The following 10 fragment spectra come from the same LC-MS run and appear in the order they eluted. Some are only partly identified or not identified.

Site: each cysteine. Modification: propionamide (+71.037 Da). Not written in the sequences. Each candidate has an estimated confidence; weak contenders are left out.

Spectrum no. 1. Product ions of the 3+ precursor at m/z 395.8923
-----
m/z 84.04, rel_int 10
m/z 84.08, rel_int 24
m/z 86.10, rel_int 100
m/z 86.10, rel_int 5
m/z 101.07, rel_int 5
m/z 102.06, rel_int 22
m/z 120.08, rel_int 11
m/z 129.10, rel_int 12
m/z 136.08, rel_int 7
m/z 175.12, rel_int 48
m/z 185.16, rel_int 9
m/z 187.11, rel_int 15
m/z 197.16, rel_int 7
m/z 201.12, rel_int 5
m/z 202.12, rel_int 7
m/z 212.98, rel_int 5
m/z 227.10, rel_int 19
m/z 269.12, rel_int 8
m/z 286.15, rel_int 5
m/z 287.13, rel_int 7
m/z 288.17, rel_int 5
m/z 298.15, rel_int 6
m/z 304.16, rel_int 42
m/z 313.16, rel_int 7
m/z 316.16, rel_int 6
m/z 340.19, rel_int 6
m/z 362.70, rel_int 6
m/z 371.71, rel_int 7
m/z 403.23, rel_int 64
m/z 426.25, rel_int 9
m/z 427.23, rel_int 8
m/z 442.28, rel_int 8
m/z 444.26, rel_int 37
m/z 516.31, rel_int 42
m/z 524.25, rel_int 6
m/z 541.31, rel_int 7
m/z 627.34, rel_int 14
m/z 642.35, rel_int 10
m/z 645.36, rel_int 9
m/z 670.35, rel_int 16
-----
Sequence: KW(ox)LPELVER, 0.75
Fragment assignments:
84.04	E-H2O immonium
84.08	K-NH3 immonium
86.10	L/I immonium
102.06	E immonium
175.12	y1
202.12	y3++
227.10	int PE
286.15	y2-H2O
287.13	y2-NH3
304.16	y2
313.16	b2-H2O
316.16	int W(ox)L
340.19	int LPE
362.70	y6-H2O++
371.71	y6++
403.23	y3
426.25	b3-H2O
427.23	b3-NH3
444.26	b3
516.31	y4
541.31	b4
627.34	y5-H2O
645.36	y5
670.35	b5

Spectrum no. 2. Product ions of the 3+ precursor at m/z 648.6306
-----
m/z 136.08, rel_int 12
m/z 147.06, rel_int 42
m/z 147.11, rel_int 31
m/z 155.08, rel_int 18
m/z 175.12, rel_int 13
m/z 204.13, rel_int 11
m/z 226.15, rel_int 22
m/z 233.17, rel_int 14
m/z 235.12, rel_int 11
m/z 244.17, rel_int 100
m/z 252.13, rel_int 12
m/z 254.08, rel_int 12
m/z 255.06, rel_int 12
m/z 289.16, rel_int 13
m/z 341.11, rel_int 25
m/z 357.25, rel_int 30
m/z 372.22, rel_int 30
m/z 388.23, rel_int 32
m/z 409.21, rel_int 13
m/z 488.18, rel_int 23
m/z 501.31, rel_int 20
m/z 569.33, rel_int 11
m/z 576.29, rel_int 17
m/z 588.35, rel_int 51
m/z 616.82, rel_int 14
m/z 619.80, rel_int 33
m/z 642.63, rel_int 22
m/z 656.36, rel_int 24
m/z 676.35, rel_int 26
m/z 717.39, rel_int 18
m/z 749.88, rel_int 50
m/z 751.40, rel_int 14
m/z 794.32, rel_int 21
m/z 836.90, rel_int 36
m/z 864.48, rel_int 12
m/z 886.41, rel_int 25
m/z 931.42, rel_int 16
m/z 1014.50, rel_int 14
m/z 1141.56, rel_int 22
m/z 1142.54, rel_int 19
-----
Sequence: (fo)-NECFLSHKDDSPDLPK, 0.65
Fragment assignments:
147.11	y1
226.15	y2-H2O
244.17	y2
254.08	b2-H2O
255.06	b2-NH3
357.25	y3
569.33	y5
576.29	y10++
619.80	y11++
642.63	prec-H2O+++
656.36	y6
676.35	y12++
749.88	y13++
794.32	b13++
836.90	y14++
886.41	y8
1014.50	y9

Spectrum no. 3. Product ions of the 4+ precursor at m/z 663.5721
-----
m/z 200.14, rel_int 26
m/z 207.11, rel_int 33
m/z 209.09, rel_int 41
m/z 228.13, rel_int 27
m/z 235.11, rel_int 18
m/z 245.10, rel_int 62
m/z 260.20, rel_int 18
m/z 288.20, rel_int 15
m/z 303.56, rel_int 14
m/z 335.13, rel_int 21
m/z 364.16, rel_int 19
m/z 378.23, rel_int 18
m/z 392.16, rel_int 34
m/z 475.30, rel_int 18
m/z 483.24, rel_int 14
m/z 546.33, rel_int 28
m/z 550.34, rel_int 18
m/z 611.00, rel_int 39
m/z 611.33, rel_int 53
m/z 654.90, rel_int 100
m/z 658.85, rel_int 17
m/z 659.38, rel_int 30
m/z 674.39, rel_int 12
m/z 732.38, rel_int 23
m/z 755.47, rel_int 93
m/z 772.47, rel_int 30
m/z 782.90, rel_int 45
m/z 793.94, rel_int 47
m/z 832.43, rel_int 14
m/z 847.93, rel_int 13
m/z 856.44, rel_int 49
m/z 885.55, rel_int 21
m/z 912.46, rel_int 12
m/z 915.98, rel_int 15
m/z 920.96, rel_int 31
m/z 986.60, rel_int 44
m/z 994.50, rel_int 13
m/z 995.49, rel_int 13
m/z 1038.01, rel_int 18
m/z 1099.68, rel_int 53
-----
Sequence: EPGSGFSFEFTEQQKEFQATARK as its M+2 isotope, 0.90
Backbone bonds with an ion: 9 of 22 | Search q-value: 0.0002 | Protein: Medium-chain specific acyl-CoA dehydrogenase, mitochondrial (ACADM, Q3SZB4) | Order not fixed by the main ion series: E1-F6, E12-F17, T20-K23
Fragment assignments:
209.09	b2-H2O
475.30	y4
546.33	y5
658.85	y11-H2O++
674.39	y6
732.38	y12++
782.90	y13++
847.93	y14-NH3++
856.44	y14++
912.46	y15-NH3++
920.96	y15++
994.50	y16++
1038.01	y17++

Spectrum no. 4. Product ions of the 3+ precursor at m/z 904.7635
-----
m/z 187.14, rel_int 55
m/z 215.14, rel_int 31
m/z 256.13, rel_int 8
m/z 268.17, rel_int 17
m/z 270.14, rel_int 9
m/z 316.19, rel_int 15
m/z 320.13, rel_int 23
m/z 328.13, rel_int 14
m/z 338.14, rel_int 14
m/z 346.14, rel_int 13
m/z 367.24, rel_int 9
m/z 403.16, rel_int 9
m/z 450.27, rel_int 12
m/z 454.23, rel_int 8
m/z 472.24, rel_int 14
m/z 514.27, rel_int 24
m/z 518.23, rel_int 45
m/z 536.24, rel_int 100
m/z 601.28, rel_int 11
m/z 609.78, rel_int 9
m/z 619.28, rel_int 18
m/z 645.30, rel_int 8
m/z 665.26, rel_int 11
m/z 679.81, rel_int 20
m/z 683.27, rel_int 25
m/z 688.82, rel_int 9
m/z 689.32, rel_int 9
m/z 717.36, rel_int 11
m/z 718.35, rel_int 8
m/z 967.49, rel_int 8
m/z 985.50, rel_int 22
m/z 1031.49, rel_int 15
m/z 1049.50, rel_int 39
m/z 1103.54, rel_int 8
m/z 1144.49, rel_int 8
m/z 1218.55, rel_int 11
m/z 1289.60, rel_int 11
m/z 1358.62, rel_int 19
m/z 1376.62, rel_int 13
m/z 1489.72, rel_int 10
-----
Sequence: YSSTHTIEKSSASRPAAYEHTQ(deam)MK as its M+1 isotope, 0.45; or YSSTHTIEKSSASRPAAYEHTQMK as its M+2 isotope, 0.15
Either deamidation, or the instrument picked a heavier isotope.
Fragment assignments for the leading candidate:
320.13	b3-H2O
338.14	b3
645.30	y5

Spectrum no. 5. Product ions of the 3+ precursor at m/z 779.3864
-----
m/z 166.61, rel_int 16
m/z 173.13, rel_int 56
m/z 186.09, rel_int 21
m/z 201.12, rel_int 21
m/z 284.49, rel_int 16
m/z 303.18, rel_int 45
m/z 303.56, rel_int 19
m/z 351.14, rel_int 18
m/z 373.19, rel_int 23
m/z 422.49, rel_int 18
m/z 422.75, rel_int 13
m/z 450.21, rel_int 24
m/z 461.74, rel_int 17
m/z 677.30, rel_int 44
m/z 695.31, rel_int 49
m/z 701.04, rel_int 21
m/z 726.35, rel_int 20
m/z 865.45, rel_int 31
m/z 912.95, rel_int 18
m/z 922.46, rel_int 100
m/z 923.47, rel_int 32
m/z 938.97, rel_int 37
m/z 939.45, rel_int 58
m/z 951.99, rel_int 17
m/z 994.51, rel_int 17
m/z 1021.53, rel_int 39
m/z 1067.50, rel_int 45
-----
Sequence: (fo)-GQHVTGSPFQFTVGPLGEGGAHK, 0.30
Fragment assignments:
173.13	int VT-CO
186.09	a2
201.12	int VT
351.14	b3
373.19	int PFQ
450.21	b4
461.74	y10++
677.30	b7-H2O
695.31	b7
865.45	y9
922.46	y10
939.45	b9
1021.53	y11
1067.50	b10

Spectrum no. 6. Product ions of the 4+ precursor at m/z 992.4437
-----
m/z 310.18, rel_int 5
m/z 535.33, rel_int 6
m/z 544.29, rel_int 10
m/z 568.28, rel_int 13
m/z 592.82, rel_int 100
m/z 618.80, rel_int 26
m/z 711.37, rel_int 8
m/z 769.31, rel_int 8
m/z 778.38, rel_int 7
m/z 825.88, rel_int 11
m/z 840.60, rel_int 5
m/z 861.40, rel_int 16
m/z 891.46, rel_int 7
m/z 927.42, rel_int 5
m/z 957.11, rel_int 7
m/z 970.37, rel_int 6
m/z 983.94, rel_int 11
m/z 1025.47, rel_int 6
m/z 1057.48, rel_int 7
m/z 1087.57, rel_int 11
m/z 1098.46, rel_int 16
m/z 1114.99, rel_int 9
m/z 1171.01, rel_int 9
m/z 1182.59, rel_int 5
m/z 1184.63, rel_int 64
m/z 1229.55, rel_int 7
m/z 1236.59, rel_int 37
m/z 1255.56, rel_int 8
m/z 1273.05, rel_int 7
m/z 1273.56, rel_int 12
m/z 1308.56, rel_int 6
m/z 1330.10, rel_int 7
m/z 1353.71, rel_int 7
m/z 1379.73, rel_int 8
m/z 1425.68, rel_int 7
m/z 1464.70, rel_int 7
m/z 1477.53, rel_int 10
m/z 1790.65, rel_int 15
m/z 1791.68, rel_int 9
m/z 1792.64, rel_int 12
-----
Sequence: GSMYM(ox)QQQQPLLSTQ(deam)DFNMAADIDPQNADVYHHR, 0.40; or GSM(ox)YMQQQQPLLSTQDFNMAADIDPQNADVYHHR as its M+1 isotope, 0.25; or GSM(ox)YMQQQQPLLSTQ(deam)DFNMAADIDPQNADVYHHR, 0.20
Protein: Mitochondrial import receptor subunit TOM70 (TOMM70, Q08E34)
Fragment assignments for the leading candidate:
618.80	y10++
711.37	y5
825.88	y14++
861.40	y15++
957.11	y25+++
970.37	b8
983.94	y17++
1057.48	y18++
1114.99	y19++
1171.01	y20-NH3++
1236.59	y10
1273.56	y22++
1308.56	b11
1330.10	y23++
1464.70	y12

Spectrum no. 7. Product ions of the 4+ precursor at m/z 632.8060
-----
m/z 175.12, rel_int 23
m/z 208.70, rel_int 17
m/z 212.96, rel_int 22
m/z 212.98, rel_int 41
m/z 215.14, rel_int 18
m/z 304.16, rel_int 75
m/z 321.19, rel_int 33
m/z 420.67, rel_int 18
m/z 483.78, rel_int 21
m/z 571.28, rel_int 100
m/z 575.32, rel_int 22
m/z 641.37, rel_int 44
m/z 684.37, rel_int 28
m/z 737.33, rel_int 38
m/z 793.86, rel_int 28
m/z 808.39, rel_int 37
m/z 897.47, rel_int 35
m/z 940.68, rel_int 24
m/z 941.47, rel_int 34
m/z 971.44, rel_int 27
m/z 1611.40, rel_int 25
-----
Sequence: RDALDLQELGDSDKYFIEDER as its M+1 isotope, 0.90
Backbone bonds with an ion: 8 of 20 | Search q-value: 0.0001 | Protein: Neural cell adhesion molecule L1 (L1CAM, A0A3Q1MLS9) | Order not fixed by the main ion series: R1-D5, Q7-E8, G10-K14, F16-D19
Fragment assignments:
175.12	y1
304.16	y2
571.28	b5
684.37	b6
737.33	y12++
793.86	y13++
808.39	y6
941.47	b8
971.44	y7

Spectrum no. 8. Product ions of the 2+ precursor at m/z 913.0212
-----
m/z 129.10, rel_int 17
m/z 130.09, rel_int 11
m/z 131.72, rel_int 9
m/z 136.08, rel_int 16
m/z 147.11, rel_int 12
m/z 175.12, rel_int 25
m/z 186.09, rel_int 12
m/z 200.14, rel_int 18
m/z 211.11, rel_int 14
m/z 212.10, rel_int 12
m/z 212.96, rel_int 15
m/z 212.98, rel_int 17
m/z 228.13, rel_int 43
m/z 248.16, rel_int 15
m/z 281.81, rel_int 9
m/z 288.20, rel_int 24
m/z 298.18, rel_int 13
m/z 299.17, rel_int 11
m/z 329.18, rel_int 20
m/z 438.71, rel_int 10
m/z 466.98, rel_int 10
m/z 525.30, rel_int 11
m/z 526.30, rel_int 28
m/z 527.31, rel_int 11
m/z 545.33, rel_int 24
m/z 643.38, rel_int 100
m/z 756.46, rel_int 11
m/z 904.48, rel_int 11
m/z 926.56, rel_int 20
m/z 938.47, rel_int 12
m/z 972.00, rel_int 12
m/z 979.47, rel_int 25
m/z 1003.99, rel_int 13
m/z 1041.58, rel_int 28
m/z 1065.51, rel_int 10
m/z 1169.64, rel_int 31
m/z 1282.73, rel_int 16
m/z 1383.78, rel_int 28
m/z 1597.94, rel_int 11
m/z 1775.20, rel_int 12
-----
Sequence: VQTLTLQDGLIP(ox)LEIR, 0.70
Fragment assignments:
175.12	y1
200.14	a2
211.11	b2-NH3
228.13	b2
288.20	y2
329.18	b3
525.30	b5-H2O
643.38	y5
756.46	y6
926.56	y8
1041.58	y9
1169.64	y10
1282.73	y11
1383.78	y12

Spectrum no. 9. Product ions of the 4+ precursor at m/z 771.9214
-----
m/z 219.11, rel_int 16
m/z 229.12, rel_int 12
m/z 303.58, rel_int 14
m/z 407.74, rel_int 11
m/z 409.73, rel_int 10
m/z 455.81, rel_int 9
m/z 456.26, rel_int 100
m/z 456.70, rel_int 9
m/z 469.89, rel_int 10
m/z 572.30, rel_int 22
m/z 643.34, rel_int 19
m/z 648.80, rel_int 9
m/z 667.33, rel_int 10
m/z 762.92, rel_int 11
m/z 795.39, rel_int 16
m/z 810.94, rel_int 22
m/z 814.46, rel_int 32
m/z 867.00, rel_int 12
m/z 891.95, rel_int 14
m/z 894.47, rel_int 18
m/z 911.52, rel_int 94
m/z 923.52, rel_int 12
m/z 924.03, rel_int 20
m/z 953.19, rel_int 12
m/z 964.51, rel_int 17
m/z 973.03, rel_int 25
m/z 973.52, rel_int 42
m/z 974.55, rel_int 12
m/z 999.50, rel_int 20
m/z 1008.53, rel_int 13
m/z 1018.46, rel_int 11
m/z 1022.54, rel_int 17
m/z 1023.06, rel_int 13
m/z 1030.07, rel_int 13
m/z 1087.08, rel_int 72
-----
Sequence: DLPRPSEVNETILRPLNVEPPLTDLQK as its M+1 isotope, 0.70; or DLPRPSEVNETILRPLN(deam)VEPPLTDLQK, 0.15
Either deamidation, or the instrument picked a heavier isotope.
Protein: Cell division cycle 5-like protein (CDC5L, Q2KJC1)
Fragment assignments for the leading candidate:
229.12	b2
407.74	y7++
456.26	y8++
667.33	b12-H2O++
795.39	b7
810.94	b14++
814.46	y7
867.00	y15++
894.47	b8
911.52	y8
964.51	b17-NH3++
973.03	b17++
1008.53	b9
1022.54	y9-H2O
1030.07	y18-NH3++
1087.08	b19++

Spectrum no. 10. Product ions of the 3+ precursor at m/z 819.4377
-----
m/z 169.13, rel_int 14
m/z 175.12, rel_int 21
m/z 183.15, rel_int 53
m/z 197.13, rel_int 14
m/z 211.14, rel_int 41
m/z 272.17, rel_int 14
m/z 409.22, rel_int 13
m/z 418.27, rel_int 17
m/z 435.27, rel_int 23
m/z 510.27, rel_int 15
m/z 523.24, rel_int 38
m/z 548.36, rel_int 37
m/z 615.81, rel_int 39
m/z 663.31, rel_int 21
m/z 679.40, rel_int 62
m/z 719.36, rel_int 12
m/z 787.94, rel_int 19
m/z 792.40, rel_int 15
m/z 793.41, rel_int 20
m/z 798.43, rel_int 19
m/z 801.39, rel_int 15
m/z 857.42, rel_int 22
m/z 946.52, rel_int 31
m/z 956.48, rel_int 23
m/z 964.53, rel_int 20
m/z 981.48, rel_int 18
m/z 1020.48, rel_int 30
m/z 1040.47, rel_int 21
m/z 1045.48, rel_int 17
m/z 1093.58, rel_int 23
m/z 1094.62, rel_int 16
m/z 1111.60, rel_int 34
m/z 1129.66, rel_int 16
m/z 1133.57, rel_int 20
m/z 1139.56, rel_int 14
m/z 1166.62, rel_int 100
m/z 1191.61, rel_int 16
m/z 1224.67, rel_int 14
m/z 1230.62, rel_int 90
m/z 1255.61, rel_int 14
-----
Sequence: LLHAIMPSTFIPLYTM(ox)VTFSR as its M+2 isotope, 0.99
Backbone bonds with an ion: 12 of 20 | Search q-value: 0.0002 | Protein: Kynurenine 3-monooxygenase (KMO, A0A3Q1M294) | Order not fixed by the main ion series: L1-A4, P7-T9, T15-V17, F19-S20
Fragment assignments:
175.12	y1
183.15	int IP-CO
211.14	int IP
409.22	y3
435.27	b4
510.27	y4
548.36	b5
615.81	y10++
679.40	b6
857.42	y7
946.52	b9-H2O
964.53	b9
1020.48	y8
1093.58	b10-H2O
1111.60	b10
1133.57	y9
1166.62	y10-CH4SO
1224.67	b11
1230.62	y10

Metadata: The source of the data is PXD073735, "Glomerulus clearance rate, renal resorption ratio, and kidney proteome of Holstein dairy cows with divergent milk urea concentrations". Taxonomy: Bos taurus. Recorded for this sample: strain: German Holstein; material: kidney cortex and medulla; medium: total mixed ration, 15% crude protein. The digest was prepared with trypsin. MS used: Q Exactive HF.